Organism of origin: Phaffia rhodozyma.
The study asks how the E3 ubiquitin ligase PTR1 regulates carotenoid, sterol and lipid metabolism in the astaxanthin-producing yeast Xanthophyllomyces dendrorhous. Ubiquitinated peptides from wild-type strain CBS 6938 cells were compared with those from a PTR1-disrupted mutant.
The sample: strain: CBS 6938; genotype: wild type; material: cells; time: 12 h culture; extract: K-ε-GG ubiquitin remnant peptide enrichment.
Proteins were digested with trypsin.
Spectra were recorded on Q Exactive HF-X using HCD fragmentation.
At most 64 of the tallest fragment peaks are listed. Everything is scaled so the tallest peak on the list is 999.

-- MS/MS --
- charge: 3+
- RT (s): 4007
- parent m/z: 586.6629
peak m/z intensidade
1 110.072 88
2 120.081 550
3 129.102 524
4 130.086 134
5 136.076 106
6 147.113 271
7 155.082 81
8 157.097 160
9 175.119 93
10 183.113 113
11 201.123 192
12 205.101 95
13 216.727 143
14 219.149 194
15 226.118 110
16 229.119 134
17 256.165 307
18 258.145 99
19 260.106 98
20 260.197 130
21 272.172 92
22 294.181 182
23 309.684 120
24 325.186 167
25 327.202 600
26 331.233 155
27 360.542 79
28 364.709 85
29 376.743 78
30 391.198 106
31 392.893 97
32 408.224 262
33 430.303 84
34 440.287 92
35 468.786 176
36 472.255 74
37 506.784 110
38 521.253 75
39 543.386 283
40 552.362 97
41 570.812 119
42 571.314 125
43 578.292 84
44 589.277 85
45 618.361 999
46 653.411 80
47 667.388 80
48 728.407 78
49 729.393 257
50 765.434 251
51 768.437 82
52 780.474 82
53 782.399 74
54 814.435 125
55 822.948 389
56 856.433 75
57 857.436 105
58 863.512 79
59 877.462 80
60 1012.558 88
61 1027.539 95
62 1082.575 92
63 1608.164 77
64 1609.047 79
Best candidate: IDKRPGLTMQPLNFK [99%]
Modifications: none; Formula: C79H132N22O21S; Precursor mass error: +0.6 ppm; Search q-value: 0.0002; Neutral mass: 1756.967 Da
Peak assignments: 147.113 is y1+, 294.181 is y2+, 408.224 is y3+, 618.361 is y5+, 309.684 is y5++, 877.462 is y7+, 765.434 is y13++, 822.948 is y14++, 229.119 is b2+, 667.388 is b6+, 780.474 is b7+, 1012.558 is b9+, 506.784 is b9++, 570.812 is b10++, 129.102 is y1-H2O+, 130.086 is y1-NH3+, 391.198 is y3-NH3+, 729.393 is y6-NH3+, 814.435 is y14-NH3++, 863.512 is b8-H2O+, 201.123 is a2+, 155.082 is internal PG, 226.118 is internal QP, 260.106 is internal MQ, 325.186 is internal PLN, 472.255 is internal PLNF, 120.081 is Imm-F, 571.314 is b10++ 13C